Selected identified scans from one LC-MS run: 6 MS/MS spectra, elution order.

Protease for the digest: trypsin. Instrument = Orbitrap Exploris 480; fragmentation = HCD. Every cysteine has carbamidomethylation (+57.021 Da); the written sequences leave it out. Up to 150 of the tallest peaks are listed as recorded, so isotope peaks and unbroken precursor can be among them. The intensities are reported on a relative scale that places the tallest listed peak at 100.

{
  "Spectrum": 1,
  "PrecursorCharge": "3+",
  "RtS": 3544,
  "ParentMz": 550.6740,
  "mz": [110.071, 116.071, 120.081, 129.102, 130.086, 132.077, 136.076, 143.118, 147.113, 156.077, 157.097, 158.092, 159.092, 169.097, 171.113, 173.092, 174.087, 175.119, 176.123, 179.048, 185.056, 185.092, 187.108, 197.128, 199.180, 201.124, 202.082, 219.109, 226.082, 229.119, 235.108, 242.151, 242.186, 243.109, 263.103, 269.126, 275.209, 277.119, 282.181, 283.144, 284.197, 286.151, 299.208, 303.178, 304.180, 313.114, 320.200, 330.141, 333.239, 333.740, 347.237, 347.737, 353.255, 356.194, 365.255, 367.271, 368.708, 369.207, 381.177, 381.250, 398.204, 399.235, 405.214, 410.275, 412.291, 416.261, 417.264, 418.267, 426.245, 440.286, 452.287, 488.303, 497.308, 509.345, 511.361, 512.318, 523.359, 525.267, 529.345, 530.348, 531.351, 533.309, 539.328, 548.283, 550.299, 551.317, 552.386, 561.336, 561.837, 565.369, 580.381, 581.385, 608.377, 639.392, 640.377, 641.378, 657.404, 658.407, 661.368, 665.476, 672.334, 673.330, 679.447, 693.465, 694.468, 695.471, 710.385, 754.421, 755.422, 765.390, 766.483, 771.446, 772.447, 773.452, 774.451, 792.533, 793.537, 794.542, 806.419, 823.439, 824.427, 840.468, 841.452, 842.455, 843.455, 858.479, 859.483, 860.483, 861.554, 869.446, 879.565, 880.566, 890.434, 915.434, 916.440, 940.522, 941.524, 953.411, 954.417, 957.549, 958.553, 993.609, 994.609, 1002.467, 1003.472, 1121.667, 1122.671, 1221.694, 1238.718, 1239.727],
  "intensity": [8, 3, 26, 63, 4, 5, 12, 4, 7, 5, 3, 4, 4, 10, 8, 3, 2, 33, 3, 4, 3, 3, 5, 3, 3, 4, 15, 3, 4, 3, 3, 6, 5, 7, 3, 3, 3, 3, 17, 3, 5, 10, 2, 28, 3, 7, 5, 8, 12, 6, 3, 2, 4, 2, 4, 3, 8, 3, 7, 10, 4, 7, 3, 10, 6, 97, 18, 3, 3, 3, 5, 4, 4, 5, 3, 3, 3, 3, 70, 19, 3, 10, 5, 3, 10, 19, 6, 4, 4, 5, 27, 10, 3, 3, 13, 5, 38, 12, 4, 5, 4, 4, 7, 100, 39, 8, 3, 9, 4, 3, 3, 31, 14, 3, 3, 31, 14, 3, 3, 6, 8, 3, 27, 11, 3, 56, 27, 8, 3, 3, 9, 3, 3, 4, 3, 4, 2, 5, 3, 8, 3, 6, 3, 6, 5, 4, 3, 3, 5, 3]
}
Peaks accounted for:
143.12 a2
158.09 y1-NH3
169.10 internal PA
171.11 b2
174.09 internal SN-CO
175.12 y1
176.12 y1 13C
187.11 internal VS
202.08 internal SN
242.15 internal QI
242.19 internal LK
243.11 internal NQ
282.18 b6-NH3^2+
284.20 b3
286.15 y2-NH3
299.21 internal GLK
303.18 y2
304.18 y2 13C
330.14 internal SNQ
347.24 b7^2+
347.74 b7^2+ 13C
356.19 internal NQI
381.25 internal PALV
399.24 y3-NH3
410.28 internal LKPA
412.29 b4
416.26 y3
417.26 y3 13C
418.27 y3 13C2
440.29 b9^2+
488.30 b10-H2O^2+
497.31 b10^2+
509.35 b5
512.32 y4-NH3
529.35 y4
530.35 y4 13C
531.35 y4 13C2
552.39 a6
561.34 b11^2+
561.84 b11^2+ 13C
580.38 b6
581.39 b6 13C
640.38 y5-NH3
641.38 y5-NH3 13C
657.40 y5
658.41 y5 13C
693.47 b7
694.47 b7 13C
695.47 b7 13C2
754.42 y6-NH3
755.42 y6-NH3 13C
771.45 y6
772.45 y6 13C
773.45 y6 13C2
792.53 b8
793.54 b8 13C
794.54 b8 13C2
840.47 y7-H2O
841.45 y7-NH3
842.46 y7-NH3 13C
843.46 y7-NH3 13C2
858.48 y7
859.48 y7 13C
860.48 y7 13C2
861.55 b9-H2O
879.57 b9
880.57 b9 13C
940.52 y8-NH3
941.52 y8-NH3 13C
957.55 y8
958.55 y8 13C
993.61 b10
994.61 b10 13C
1121.67 b11
1122.67 b11 13C
1221.69 y11-NH3
1238.72 y11
1239.73 y11 13C
Possible peptides: {"LGLKPALVSNQILQR": "99%"}
Share of listed intensity explained: 71%

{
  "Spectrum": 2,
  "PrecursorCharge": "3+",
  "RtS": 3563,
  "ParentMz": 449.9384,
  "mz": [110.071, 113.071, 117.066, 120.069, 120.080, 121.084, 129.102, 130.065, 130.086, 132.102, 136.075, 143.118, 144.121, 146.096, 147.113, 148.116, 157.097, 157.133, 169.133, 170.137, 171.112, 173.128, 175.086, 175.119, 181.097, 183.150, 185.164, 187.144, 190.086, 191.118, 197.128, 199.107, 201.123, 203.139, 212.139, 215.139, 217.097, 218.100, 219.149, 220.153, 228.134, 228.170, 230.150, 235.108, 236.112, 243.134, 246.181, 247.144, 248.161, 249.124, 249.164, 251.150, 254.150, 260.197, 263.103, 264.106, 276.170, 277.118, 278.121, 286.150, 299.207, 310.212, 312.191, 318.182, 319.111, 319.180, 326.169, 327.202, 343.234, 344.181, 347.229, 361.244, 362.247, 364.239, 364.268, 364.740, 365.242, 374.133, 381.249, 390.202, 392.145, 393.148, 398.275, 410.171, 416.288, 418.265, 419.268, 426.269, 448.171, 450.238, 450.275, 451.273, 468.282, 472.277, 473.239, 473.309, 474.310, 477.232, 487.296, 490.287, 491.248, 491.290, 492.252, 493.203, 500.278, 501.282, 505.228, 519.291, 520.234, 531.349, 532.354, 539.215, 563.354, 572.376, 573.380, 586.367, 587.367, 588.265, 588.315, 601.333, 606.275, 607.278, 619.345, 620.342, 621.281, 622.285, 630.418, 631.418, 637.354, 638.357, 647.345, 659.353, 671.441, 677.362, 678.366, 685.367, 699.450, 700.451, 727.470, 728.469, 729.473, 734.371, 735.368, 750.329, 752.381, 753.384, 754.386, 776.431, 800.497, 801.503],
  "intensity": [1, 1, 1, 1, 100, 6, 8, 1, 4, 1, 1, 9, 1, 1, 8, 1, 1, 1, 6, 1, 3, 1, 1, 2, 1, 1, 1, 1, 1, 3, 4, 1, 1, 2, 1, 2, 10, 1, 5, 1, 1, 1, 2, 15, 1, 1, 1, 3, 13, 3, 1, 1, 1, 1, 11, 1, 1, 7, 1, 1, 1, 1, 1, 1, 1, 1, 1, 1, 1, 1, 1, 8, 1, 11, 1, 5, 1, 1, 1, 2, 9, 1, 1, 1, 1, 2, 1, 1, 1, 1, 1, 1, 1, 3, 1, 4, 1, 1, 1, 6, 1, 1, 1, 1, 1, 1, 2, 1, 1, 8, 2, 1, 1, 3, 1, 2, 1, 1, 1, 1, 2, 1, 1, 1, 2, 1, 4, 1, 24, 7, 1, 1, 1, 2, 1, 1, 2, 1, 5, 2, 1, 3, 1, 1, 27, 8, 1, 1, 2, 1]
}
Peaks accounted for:
117.07 a2
120.08 immonium F
121.08 immonium F 13C
129.10 y1-H2O
130.09 y1-NH3
147.11 y1
148.12 y1 13C
228.13 internal GGL
228.17 y2-H2O
246.18 y2
327.20 internal AVVG
398.28 y4-H2O
416.29 y4
473.31 y5
474.31 y5 13C
501.28 b5-H2O
519.29 b5
572.38 y6
573.38 y6 13C
588.32 b6-H2O
659.35 b7-H2O
671.44 y7
677.36 b7
678.37 b7 13C
776.43 b8
Possible peptides: {"GSFKVSAVVGGLVK": "90%"}
Share of listed intensity explained: 32%
Probably mixed in: FDFELTK [z=2] - y2 248.16, b2 263.10, y3 361.24, b3 410.17, y4 490.29, b4 539.22, y5 637.35, y6 752.38

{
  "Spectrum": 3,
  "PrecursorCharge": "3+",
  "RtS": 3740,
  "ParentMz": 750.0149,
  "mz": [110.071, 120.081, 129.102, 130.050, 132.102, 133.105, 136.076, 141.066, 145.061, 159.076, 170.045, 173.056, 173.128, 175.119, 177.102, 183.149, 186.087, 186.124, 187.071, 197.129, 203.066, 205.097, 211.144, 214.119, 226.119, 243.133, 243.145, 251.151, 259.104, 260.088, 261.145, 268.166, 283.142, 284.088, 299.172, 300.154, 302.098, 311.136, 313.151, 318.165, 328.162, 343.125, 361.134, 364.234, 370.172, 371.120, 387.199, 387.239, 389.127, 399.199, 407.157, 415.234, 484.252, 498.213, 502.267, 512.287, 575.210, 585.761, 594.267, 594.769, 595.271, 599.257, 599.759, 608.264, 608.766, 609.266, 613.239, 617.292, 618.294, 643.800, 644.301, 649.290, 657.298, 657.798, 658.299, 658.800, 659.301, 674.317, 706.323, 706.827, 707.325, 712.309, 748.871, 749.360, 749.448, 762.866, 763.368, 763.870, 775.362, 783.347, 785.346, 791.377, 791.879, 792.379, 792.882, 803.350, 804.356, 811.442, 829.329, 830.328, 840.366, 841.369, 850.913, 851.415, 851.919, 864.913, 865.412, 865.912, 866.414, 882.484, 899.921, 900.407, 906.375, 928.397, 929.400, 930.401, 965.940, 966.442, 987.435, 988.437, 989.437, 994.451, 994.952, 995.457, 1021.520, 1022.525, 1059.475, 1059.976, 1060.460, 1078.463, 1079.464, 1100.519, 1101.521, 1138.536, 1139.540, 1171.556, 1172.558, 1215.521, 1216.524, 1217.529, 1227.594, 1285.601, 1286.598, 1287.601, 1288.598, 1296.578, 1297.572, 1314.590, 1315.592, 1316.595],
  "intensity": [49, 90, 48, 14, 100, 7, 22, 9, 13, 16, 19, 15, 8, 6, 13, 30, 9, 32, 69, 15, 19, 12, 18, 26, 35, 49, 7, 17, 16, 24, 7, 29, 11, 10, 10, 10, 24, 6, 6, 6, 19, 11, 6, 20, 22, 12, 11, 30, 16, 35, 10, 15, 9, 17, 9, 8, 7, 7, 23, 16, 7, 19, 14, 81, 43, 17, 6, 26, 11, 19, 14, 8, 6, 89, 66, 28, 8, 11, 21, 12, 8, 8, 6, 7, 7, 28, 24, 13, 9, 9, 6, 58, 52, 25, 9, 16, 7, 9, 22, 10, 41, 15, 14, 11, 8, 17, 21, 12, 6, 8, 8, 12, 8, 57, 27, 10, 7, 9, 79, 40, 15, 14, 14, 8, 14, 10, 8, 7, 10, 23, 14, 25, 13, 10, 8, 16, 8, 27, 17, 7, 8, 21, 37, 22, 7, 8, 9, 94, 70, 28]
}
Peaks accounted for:
110.07 immonium H
120.08 immonium F
132.10 y1
133.11 y1 13C
145.06 b2
159.08 internal DA-CO
173.06 internal DG
177.10 internal GF-CO
183.15 internal PI-CO
187.07 internal DA
197.13 internal VP
203.07 internal SD
205.10 internal GF
211.14 internal PI
243.13 y2-H2O
243.15 internal NK
259.10 b3
260.09 internal SDG
261.15 y2
268.17 internal PIG
284.09 internal DGE-H2O
300.15 y3-H2O
302.10 internal DGE
318.17 y3
370.17 b4-NH3
387.20 b4
407.16 internal GFSD
415.23 internal PIGF
484.25 b5
502.27 internal PIGFS
599.26 b11-H2O^2+
599.76 b11-H2O^2+ 13C
608.26 b11^2+
608.77 b11^2+ 13C
609.27 b11^2+ 13C2
617.29 internal PIGFSD
618.29 internal PIGFSD 13C
657.80 b12^2+
658.30 b12^2+ 13C
658.80 b12^2+ 13C2
659.30 b12^2+ 13C3
706.32 b13^2+
706.83 b13^2+ 13C
707.33 b13^2+ 13C2
762.87 b14^2+
763.37 b14^2+ 13C
763.87 b14^2+ 13C2
791.38 b15^2+
791.88 b15^2+ 13C
792.38 b15^2+ 13C2
792.88 b15^2+ 13C3
864.91 b16^2+
865.41 b16^2+ 13C
865.91 b16^2+ 13C2
866.41 b16^2+ 13C3
899.92 b17-NH3^2+
906.38 b8
965.94 b18^2+
966.44 b18^2+ 13C
994.45 b19^2+
994.95 b19^2+ 13C
995.46 b19^2+ 13C2
1060.46 b10-H2O
1078.46 b10
1079.46 b10 13C
1215.52 b11
1216.52 b11 13C
1217.53 b11 13C2
1286.60 a12
1287.60 a12 13C
1288.60 a12 13C2
1296.58 b12-H2O
1297.57 b12-NH3
1314.59 b12
1315.59 b12 13C
1316.60 b12 13C2
Possible peptides: {"SGNKPFCDATHVPIGFSDGEL": "99%"}
Share of listed intensity explained: 61%
Probably mixed in: NVNAIFGAVDYCR [z=2] - y1 175.12, b2 214.12, b3 328.16, b4 399.20, y3 498.21, b5 512.29, y4 613.24, y5 712.31, y6 783.35, y7 840.37, y8 987.44, y9 1100.52, y10 1171.56, y11 1285.60

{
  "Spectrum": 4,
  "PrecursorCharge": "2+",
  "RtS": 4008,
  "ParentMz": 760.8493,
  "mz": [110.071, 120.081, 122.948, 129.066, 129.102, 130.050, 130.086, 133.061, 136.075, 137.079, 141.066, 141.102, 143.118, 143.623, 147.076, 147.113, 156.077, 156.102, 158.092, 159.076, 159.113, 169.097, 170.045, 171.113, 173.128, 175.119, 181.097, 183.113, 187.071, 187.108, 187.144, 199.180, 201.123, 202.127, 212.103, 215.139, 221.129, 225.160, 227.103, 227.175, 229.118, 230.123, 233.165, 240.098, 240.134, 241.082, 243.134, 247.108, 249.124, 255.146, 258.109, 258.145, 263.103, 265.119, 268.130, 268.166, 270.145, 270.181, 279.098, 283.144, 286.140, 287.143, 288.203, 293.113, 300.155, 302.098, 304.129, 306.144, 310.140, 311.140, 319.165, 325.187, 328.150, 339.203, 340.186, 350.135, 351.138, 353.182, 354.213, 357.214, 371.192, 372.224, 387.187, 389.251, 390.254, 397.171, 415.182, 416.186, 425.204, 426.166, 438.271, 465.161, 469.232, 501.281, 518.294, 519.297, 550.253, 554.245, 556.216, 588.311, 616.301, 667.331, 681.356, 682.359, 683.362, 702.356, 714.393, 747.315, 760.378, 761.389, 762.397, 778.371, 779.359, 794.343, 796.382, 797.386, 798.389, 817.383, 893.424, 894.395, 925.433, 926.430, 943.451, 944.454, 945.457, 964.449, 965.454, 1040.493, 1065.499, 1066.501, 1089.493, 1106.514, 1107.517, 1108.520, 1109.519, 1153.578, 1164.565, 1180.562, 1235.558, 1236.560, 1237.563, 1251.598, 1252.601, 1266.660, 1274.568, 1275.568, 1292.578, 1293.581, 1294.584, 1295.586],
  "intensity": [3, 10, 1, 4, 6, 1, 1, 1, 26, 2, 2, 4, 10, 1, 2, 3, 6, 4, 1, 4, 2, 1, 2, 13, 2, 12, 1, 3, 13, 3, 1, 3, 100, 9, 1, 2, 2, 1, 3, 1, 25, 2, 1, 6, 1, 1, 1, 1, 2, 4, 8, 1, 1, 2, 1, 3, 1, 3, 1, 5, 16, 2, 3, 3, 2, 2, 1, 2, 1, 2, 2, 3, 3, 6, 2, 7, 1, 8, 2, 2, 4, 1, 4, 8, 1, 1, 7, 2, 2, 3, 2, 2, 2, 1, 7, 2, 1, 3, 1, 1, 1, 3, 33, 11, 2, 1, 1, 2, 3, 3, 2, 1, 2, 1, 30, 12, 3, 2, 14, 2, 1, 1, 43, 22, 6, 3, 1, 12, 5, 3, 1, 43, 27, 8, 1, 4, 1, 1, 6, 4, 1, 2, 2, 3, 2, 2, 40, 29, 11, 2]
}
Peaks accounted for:
120.08 immonium F
136.08 immonium Y
137.08 immonium Y 13C
143.12 internal IG-CO
158.09 y1-NH3
159.08 internal GE-CO
171.11 internal IG
175.12 y1
187.07 internal GE
187.14 internal TL-CO
201.12 a2
202.13 a2 13C
215.14 internal TL
229.12 b2
230.12 b2 13C
258.15 a3
263.10 internal FD
265.12 internal EY-CO
268.13 b3-H2O
279.10 internal DY
283.14 internal YF-CO
286.14 b3
287.14 b3 13C
288.20 y2
293.11 internal EY
300.16 internal IGE
311.14 internal YF
350.14 internal GEY
351.14 internal GEY 13C
372.22 y3-NH3
387.19 a4
389.25 y3
390.25 y3 13C
397.17 b4-H2O
415.18 b4
416.19 b4 13C
426.17 internal YFD
518.29 y4
519.30 y4 13C
681.36 y5
682.36 y5 13C
683.36 y5 13C2
778.37 y6-H2O
779.36 y6-NH3
796.38 y6
797.39 y6 13C
798.39 y6 13C2
925.43 y7-H2O
926.43 y7-H2O 13C
943.45 y7
944.45 y7 13C
945.46 y7 13C2
1089.49 y8-NH3
1106.51 y8
1107.52 y8 13C
1108.52 y8 13C2
1109.52 y8 13C3
1235.56 y9
1236.56 y9 13C
1237.56 y9 13C2
1274.57 y10-H2O
1275.57 y10-H2O 13C
1292.58 y10
1293.58 y10 13C
1294.58 y10 13C2
1295.59 y10 13C3
Possible peptides: {"DIGEYFDYETLR": "99%"}
Share of listed intensity explained: 75%

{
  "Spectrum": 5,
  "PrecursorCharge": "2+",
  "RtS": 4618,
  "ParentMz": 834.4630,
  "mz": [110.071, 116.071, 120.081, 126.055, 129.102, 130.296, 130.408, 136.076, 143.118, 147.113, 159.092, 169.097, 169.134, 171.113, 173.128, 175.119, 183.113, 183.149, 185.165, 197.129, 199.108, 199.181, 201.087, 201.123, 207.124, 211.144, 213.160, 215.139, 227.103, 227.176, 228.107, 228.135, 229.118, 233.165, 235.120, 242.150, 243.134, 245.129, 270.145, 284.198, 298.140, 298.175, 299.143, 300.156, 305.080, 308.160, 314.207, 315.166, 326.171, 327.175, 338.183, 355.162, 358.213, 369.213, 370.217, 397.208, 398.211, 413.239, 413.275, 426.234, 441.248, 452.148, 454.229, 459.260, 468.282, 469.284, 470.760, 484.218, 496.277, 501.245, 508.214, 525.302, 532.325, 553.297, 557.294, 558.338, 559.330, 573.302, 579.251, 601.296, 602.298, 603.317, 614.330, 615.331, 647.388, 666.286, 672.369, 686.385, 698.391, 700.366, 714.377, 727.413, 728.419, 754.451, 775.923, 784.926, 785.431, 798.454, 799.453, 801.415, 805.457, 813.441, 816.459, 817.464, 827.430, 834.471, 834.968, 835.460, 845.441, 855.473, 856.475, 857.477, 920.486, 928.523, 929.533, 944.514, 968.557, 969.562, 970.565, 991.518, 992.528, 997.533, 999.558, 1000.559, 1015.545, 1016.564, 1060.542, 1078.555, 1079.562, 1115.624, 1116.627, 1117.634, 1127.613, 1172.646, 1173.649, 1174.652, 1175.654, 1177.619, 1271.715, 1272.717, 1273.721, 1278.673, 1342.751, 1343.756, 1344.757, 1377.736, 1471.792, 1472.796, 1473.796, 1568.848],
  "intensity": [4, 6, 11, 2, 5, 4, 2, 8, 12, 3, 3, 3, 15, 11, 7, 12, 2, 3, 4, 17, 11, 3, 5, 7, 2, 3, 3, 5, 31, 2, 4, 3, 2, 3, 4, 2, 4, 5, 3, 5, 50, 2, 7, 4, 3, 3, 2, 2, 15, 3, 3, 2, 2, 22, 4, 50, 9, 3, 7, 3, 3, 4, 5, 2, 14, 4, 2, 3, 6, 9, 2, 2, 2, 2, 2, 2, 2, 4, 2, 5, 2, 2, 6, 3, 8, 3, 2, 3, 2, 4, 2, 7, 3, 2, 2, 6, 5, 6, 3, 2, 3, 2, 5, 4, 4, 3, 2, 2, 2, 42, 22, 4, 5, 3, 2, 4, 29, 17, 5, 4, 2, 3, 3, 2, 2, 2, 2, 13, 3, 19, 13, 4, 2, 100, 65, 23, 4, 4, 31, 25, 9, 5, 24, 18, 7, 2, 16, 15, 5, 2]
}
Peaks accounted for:
120.08 immonium F
136.08 immonium Y
143.12 internal AV-CO
169.13 a2
171.11 internal AV
175.12 y1
197.13 b2
199.11 internal PE-CO
199.18 internal LI-CO
201.09 internal EA
227.10 internal PE
227.18 internal LI
228.11 internal PE 13C
228.14 internal AVG
242.15 internal LGA
298.14 internal PEA
298.18 a3
299.14 internal PEA 13C
300.16 internal EAV
308.16 b3-H2O
326.17 b3
327.18 b3 13C
338.18 y2
369.21 a4
370.22 a4 13C
397.21 b4
398.21 b4 13C
454.23 internal PEAVG
468.28 a5
469.28 a5 13C
484.22 y3-NH3
496.28 b5
501.25 y3
525.30 a6
553.30 b6
601.30 internal PEAVGF
602.30 internal PEAVGF 13C
614.33 y4
615.33 y4 13C
672.37 a7
700.37 b7
727.41 y5
728.42 y5 13C
775.92 y14-H2O^2+
784.93 y14^2+
785.43 y14^2+ 13C
798.45 y6
799.45 y6 13C
855.47 y7
856.48 y7 13C
857.48 y7 13C2
968.56 y8
969.56 y8 13C
970.57 y8 13C2
1115.62 y9
1116.63 y9 13C
1117.63 y9 13C2
1172.65 y10
1173.65 y10 13C
1174.65 y10 13C2
1175.65 y10 13C3
1271.72 y11
1272.72 y11 13C
1273.72 y11 13C2
1342.75 y12
1343.76 y12 13C
1344.76 y12 13C2
1471.79 y13
1472.80 y13 13C
1473.80 y13 13C2
1568.85 y14
Possible peptides: {"VPEAVGFLGALIYYR": "99%"}
Share of listed intensity explained: 77%

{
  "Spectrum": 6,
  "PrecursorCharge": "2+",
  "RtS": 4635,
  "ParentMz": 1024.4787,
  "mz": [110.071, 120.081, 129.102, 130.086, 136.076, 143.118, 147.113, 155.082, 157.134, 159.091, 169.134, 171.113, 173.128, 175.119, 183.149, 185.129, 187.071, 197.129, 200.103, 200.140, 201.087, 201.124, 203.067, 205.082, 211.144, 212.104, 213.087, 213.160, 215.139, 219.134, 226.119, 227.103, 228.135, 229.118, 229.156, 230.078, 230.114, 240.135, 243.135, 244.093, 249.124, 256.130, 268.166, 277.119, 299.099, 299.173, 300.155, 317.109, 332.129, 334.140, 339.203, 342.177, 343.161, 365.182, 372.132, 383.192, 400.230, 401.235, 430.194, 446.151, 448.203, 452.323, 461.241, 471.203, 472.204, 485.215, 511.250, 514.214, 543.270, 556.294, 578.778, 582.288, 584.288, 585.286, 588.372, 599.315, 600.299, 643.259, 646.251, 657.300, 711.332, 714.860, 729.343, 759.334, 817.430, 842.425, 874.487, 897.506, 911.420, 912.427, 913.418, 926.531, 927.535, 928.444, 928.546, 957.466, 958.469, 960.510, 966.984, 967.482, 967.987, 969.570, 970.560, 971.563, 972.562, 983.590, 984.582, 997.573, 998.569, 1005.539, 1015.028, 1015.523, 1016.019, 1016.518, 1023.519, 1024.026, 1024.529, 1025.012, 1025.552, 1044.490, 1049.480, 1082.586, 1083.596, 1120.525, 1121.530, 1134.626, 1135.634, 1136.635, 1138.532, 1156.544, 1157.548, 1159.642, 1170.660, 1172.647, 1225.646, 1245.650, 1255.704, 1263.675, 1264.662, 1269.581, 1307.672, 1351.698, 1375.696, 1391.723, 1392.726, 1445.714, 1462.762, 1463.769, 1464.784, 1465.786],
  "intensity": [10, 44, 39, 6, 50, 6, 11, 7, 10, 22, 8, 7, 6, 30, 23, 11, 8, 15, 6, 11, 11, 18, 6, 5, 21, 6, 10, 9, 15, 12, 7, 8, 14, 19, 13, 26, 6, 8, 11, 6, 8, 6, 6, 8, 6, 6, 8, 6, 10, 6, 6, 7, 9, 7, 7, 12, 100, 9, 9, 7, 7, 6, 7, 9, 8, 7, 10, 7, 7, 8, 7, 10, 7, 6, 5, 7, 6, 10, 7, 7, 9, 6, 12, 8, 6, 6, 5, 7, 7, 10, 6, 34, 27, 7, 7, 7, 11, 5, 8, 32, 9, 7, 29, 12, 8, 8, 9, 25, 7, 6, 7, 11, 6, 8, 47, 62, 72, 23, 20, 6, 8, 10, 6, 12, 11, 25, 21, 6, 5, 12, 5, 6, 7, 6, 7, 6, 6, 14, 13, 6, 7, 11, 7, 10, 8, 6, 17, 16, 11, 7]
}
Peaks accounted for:
187.07 b2
201.12 y2-H2O
219.13 y2
300.16 b3
383.19 b4-H2O
430.19 y4-H2O
448.20 y4
511.25 b5-H2O
582.29 b6-H2O
600.30 b6
711.33 b7-H2O
729.34 b7
842.43 b8
1138.53 b11-H2O
1156.54 b11
1157.55 b11 13C
1269.58 b12-H2O
Possible peptides: {"EGLTQAEIDQAMEAINDSI": "90%"}
Share of listed intensity explained: 8%